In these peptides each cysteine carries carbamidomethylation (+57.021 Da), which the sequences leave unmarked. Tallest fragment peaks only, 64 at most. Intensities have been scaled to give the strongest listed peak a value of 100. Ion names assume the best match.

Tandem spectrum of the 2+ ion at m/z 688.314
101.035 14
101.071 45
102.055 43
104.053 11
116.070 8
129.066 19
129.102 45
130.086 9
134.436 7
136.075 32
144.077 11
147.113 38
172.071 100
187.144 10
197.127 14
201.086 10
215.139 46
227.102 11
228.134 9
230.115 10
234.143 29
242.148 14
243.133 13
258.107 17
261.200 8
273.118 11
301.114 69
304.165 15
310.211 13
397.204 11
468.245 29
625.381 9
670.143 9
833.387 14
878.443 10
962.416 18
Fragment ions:
ion	m/z
y1	147.113
y2	234.143
y3	397.204
y4	468.245
y7	833.387
y8	962.416
b1	101.035
b2	172.071
b3	301.114
y1-H2O	129.102
y1-NH3	130.086
a2	144.077
a3	273.118
internal-AE	201.086
internal-EI-CO	215.139
internal-EI	243.133
E immonium	102.055
M immonium	104.053
Y immonium	136.075
Peptide candidates:
* (carb)-GAEIEYAMAYSK, 0.99
Chemical formula: C60H90N14O21S
Calculated monoisotopic mass: 1374.6126 Da
Matched intensity: 71%
Protein's organism: Homo sapiens
Order taken from the database: Y6-M8

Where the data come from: The origin of the sample is Homo sapiens. Proteins were digested with trypsin. Fragmentation | HCD.